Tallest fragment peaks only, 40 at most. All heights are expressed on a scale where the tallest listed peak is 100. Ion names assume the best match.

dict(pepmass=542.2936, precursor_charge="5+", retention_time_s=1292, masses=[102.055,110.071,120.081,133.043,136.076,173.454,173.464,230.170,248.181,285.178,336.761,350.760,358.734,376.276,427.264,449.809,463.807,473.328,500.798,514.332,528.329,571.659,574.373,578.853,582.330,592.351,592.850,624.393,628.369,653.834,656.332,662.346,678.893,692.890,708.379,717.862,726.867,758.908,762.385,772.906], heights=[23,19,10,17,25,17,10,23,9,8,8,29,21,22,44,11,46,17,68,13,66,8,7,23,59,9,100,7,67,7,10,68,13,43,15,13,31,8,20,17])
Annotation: y1 +K[+229.1629] 376.276 | y2 +P 473.328 | y4²⁺ +SR 358.734 | y5²⁺ +H 427.264 | y5³⁺ 285.178 | y6²⁺ +F 500.798 | y7²⁺ +Y 582.330 | y8²⁺ +C[+57.0215] 662.346 | y9²⁺ +E 726.867 | y10²⁺ +A 762.385 | b2²⁺ +[+229.1629]-K[+229.1629]L 350.760 | b4²⁺ +PE 463.807 | b5²⁺ +E 528.329 | b6²⁺ +E 592.850 | b7²⁺ +A 628.369 | b8²⁺ +E 692.890 | b9²⁺ +C[+57.0215] 772.906 | y8-NH3²⁺ 653.834 | y9-H2O²⁺ 717.862 | immonium E 102.055 | immonium H 110.071 | immonium F 120.081 | immonium C(cam) 133.043 | immonium Y 136.076 | tag ion 230.170
What it could be:
#1 [+229.1629]-K[+229.1629]LPEEEAEC[+57.0215]YFHSRPK[+229.1629] (90%)
PTMs: a TMT 6/10/11-plex tag on the N-terminus, a TMT 6/10/11-plex tag on K1, carbamidomethylation on C9 and a TMT 6/10/11-plex tag on K16
Formula: C113[13C]12H194N27[15N]3O34S
Mass error: -3.4 ppm
Share of listed intensity explained: 84%
Bond coverage: 12 of 15
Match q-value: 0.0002
Source protein: Pyridoxine-5'-phosphate oxidase (PNPO, Q9NVS9)
Position in protein: 148-163
Species: Homo sapiens
Measured neutral mass: 2706.432 Da
Residues the ladder does not order: K1-L2, P3-E4, S13-R14

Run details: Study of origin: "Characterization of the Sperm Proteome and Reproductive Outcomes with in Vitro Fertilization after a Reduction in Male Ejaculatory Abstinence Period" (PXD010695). The sample was obtained from Homo sapiens. The peptides come from proteins digested with trypsin. MS2 spectra: HCD, acquired on Orbitrap Fusion.